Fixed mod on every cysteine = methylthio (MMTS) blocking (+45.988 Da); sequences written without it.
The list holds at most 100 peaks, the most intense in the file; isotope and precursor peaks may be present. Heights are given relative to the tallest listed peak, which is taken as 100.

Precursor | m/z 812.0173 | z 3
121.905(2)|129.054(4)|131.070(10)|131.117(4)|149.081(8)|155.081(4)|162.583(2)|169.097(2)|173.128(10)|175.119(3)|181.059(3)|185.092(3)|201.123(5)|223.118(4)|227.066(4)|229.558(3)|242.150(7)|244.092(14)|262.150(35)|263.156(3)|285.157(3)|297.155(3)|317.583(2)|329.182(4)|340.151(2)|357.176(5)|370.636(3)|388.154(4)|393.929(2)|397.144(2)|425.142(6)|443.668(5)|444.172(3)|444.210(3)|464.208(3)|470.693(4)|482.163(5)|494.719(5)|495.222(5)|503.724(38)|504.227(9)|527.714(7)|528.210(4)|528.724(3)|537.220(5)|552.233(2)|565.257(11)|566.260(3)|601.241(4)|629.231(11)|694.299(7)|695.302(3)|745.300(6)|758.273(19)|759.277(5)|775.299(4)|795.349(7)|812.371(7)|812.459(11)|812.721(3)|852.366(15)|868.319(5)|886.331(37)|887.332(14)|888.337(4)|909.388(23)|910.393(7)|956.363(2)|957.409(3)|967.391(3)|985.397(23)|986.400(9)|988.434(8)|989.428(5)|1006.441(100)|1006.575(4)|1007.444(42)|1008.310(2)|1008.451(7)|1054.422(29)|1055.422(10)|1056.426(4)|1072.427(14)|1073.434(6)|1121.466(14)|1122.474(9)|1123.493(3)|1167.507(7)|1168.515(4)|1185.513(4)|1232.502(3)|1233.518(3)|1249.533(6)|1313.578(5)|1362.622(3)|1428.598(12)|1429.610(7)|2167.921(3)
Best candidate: DGDHGFEQVSLQDPGGTETSDSR (0.99)
Modified residues: none; Error: -0.6 ppm; Matched intensity: 84%; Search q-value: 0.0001; Neutral mass: 2433.030 Da
Assignments: [(155.081, "internal PG"), (173.128, "internal SL-CO"), (175.119, "y(1)"), (201.123, "internal SL"), (242.150, "internal LQ"), (244.092, "internal QD"), (262.150, "y(2)"), (263.156, "y(2) 13C"), (329.182, "internal SLQ"), (357.176, "internal EQV"), (370.636, "b(7)-H2O++"), (397.144, "a(4)"), (425.142, "b(4)"), (443.668, "b(8)++"), (444.172, "b(8)++ 13C"), (444.210, "internal EQVS"), (464.208, "y(4)"), (482.163, "b(5)"), (494.719, "y(10)-H2O++"), (495.222, "y(10)-H2O++ 13C"), (503.724, "y(10)++"), (504.227, "y(10)++ 13C"), (527.714, "b(10)-H2O++"), (552.233, "y(11)-H2O++"), (565.257, "y(5)"), (566.260, "y(5) 13C"), (629.231, "b(6)"), (694.299, "y(6)"), (695.302, "y(6) 13C"), (758.273, "b(7)"), (759.277, "b(7) 13C"), (795.349, "y(7)"), (852.366, "y(8)"), (868.319, "b(8)-H2O"), (886.331, "b(8)"), (887.332, "b(8) 13C"), (888.337, "b(8) 13C2"), (909.388, "y(9)"), (910.393, "y(9) 13C"), (957.409, "a(9)"), (967.391, "b(9)-H2O"), (985.397, "b(9)"), (986.400, "b(9) 13C"), (988.434, "y(10)-H2O"), (989.428, "y(10)-H2O 13C"), (1006.441, "y(10)"), (1007.444, "y(10) 13C"), (1008.451, "y(10) 13C2"), (1054.422, "b(10)-H2O"), (1055.422, "b(10)-H2O 13C"), (1056.426, "b(10)-H2O 13C2"), (1072.427, "b(10)"), (1073.434, "b(10) 13C"), (1121.466, "y(11)"), (1122.474, "y(11) 13C"), (1167.507, "b(11)-H2O"), (1168.515, "b(11)-H2O 13C"), (1185.513, "b(11)"), (1232.502, "y(12)-NH3"), (1249.533, "y(12)"), (1313.578, "b(12)"), (1362.622, "y(13)"), (1428.598, "b(13)"), (1429.610, "b(13) 13C")]

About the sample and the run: Organism(s): Marchantia polymorpha. The protease used was trypsin. Instrument: Orbitrap Exploris 480; fragmentation: HCD.